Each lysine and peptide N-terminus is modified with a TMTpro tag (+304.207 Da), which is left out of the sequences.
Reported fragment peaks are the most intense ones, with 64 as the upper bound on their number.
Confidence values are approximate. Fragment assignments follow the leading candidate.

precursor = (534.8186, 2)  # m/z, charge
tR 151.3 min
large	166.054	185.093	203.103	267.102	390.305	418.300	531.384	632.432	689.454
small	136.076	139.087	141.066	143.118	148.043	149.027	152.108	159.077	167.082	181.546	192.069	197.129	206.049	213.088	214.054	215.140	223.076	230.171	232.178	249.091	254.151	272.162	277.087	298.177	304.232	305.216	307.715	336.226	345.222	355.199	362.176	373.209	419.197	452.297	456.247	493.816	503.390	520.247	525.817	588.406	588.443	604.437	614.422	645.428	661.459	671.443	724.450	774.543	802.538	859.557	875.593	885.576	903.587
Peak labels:
  166.054 y1 +M(ox)
  267.102 y2 +T
  418.300 b1 +L
  531.384 b2 +I
  632.432 b3 +T
  689.454 b4 +G
  802.538 b5 +L
  903.587 b6 +T
  148.043 y1-H2O
  203.103 y2-CH4SO
  249.091 y2-H2O
  362.176 y3-H2O
  373.209 y4-CH4SO
  419.197 y4-H2O
  520.247 y5-H2O
  614.422 b3-H2O
  671.443 b4-H2O
  885.576 b6-H2O
  390.305 a1
  503.390 a2
  604.437 a3
  661.459 a4
  774.543 a5
  875.593 a6
  525.817 precursor-H2O^2
  141.066 internal TG-H2O
  159.077 internal TG
  197.129 internal IT-H2O
  215.140 internal IT
  254.151 internal ITG-H2O
  272.162 internal ITG
  305.216 intact tag
Hits:
1. LITGLTM(ox) [tentative, 50%]
2. LLTGLTM(ox) [tentative, 50%]
Precursor neutral mass: 1067.623 Da

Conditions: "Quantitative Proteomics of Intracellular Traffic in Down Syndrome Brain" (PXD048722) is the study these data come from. Taxon: Mus musculus. Cortex synaptic (Triton-insoluble) fraction; urea/thiourea extraction, barocycler trypsin digestion, TMTpro 16plex labelling, high-pH reversed-phase fractionation with concatenation; nanoLC C18 on Orbitrap Eclipse with FAIMS (CV -45/-60/-75), HCD MS2. The sample: strain: Ts65Dn x B6C3F1 offspring; material: cerebral cortex synaptic fraction; extract: Triton-insoluble synaptic fraction. Enzyme used for proteolysis: trypsin.